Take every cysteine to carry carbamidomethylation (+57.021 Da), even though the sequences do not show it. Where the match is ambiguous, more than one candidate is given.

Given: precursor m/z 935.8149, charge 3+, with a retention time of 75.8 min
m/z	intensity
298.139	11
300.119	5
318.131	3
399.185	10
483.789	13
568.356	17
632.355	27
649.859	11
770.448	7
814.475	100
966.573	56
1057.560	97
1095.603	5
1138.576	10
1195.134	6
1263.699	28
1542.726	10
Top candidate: SETVLSNNDKPSAQAPAEPVTTPPAKR
Confidence in the match: 0.90
Modifications: none; Calculated mass: 2804.4305 Da; Mass error: -2.7 ppm; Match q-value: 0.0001; From protein: Uroporphyrin-III C-methyltransferase (PP_0188, Q88RE3); Position in protein: 11-37; Taxon: Pseudomonas putida; Observed mass: 2804.423 Da
Matched peaks:
568.356 y5
770.448 y7
966.573 y9
483.789 y9(2+)
1095.603 y10
1263.699 y12
632.355 y12(2+)
1138.576 y22(2+)
1195.134 y23(2+)
318.131 b3
1542.726 b15
300.119 b3-H2O
399.185 b4-H2O
298.139 PAE internal

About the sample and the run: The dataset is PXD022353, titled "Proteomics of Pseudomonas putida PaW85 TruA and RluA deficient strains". The biological material was derived from Pseudomonas putida KT2440. Experimental condition: strain: PaW85 (KT2440 isogenic); material: whole cells; genotype: wild type; medium: M9 glucose + casamino acids; time: mid-log phase. The enzyme used for digestion was trypsin. The experiment used LTQ Orbitrap XL as its mass spectrometer.